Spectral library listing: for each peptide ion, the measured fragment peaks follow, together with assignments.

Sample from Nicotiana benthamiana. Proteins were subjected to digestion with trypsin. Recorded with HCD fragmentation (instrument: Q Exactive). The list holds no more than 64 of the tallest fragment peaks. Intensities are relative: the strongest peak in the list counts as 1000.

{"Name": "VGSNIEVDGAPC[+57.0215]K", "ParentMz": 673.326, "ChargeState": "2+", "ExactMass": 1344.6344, "peaks": [[157.096, 203, "b2"], [175.119, 230], [189.086, 153], [200.138, 118], [202.081, 144], [204.133, 168], [215.138, 158], [244.127, 110, "b3"], [246.155, 112], [248.159, 146], [258.089, 146], [258.144, 222], [262.139, 373], [284.161, 531], [302.169, 196], [358.169, 144, "b4"], [372.187, 110, "int GSNI"], [375.223, 109], [404.196, 1000, "y3"], [408.222, 109], [426.233, 185], [429.211, 160], [446.233, 185], [452.727, 162], [467.706, 111], [468.208, 140], [509.269, 167], [525.242, 214], [528.281, 203], [531.238, 344], [532.252, 393, "y5"], [534.244, 197], [540.247, 864], [546.290, 145], [549.252, 979], [553.246, 190], [553.753, 212], [560.288, 264], [561.278, 127], [561.729, 178], [562.259, 640], [571.264, 261], [577.329, 137], [583.744, 121], [584.270, 234], [594.297, 136], [603.311, 909], [624.311, 401], [647.283, 360, "y6"], [656.379, 113], [740.338, 121], [746.348, 532, "y7"], [748.353, 147], [805.379, 717], [857.376, 152, "y8-H2O"], [875.391, 952, "y8"], [877.383, 122], [900.427, 118], [904.452, 390], [910.444, 416], [988.481, 219, "y9"], [989.466, 108], [1017.523, 153], [1246.555, 154, "y12"]]}
Chance of being right: 0.99

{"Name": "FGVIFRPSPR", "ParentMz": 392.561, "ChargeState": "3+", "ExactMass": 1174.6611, "peaks": [[150.026, 64], [157.096, 25, "int GV"], [157.108, 16, "y1-H2O"], [158.092, 21, "y1-NH3"], [159.091, 18], [167.033, 21], [170.059, 25], [173.128, 46], [175.119, 85, "y1"], [177.102, 84, "a2"], [185.164, 48, "int VI-CO"], [199.180, 108], [201.123, 23], [205.097, 87, "b2"], [213.159, 24, "int VI"], [215.138, 25], [219.149, 27], [227.174, 38], [233.164, 32, "int IF-CO"], [244.164, 21], [247.143, 15], [249.159, 22], [255.144, 34, "y2-NH3"], [260.196, 25], [261.159, 21, "int IF"], [270.181, 27, "int GVI"], [272.172, 14, "y2"], [274.185, 16], [277.155, 12], [287.150, 27], [294.180, 20], [300.154, 17], [304.173, 18], [337.152, 13], [347.230, 13], [356.068, 17], [357.068, 40], [380.216, 108, "y6 2+"], [421.208, 16], [423.263, 13], [425.263, 12], [428.244, 21, "y7-NH3 2+"], [436.757, 268, "y7 2+"], [456.256, 158, "y4"], [460.265, 21], [486.292, 255, "y8 2+"], [497.286, 12], [499.798, 14], [505.797, 16, "y9-H2O 2+"], [514.802, 1000, "y9 2+"], [519.796, 12], [531.307, 18], [536.346, 19], [540.322, 13], [559.350, 28], [573.346, 22], [584.280, 20], [595.332, 36, "y5-NH3"], [601.342, 16], [672.429, 18], [699.387, 13], [742.398, 123, "y6-NH3"], [855.486, 47, "y7-NH3"], [872.491, 21]]}
Chance of being right: 0.99

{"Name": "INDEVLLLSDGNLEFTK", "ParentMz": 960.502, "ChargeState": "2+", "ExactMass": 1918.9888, "peaks": [[169.097, 74], [175.119, 69], [215.139, 85], [226.119, 177], [227.175, 95, "int LL"], [228.134, 158, "b2"], [230.077, 103, "int ND"], [240.134, 83], [242.150, 68], [245.077, 70, "int DE"], [248.160, 91, "y2"], [342.202, 65, "int EVL"], [343.162, 165, "b3"], [344.143, 179, "int DEV"], [359.119, 268, "int NDE"], [395.228, 204, "y3"], [427.184, 62], [441.162, 83], [455.178, 79, "b4-NH3"], [457.229, 84, "int DEVL"], [458.186, 374, "int NDEV"], [472.205, 238, "b4"], [524.270, 152, "y4"], [526.253, 71], [536.232, 62], [543.275, 97, "a5"], [554.244, 156, "b5-NH3"], [570.314, 80], [571.270, 286, "b5"], [585.283, 76], [637.355, 104, "y5"], [639.334, 124], [656.360, 63, "a6"], [666.349, 92, "b6-H2O"], [667.330, 128, "b6-NH3"], [684.356, 324, "b6"], [723.383, 115], [762.344, 66], [771.371, 64], [780.410, 97, "b7-NH3"], [790.326, 135], [797.442, 117, "b7"], [808.420, 341, "y7"], [895.429, 213], [918.545, 217], [923.445, 221, "y8"], [966.464, 231], [992.476, 66, "y9-H2O"], [1003.522, 62], [1010.478, 1000, "y9"], [1065.514, 69], [1070.536, 59], [1105.540, 63], [1117.555, 90], [1123.563, 816, "y10"], [1135.138, 81], [1135.642, 159], [1166.573, 117], [1236.647, 560, "y11"], [1250.633, 62], [1264.619, 204], [1349.731, 638, "y12"], [1448.804, 142, "y13"], [1464.744, 92]]}
Chance of being right: 0.99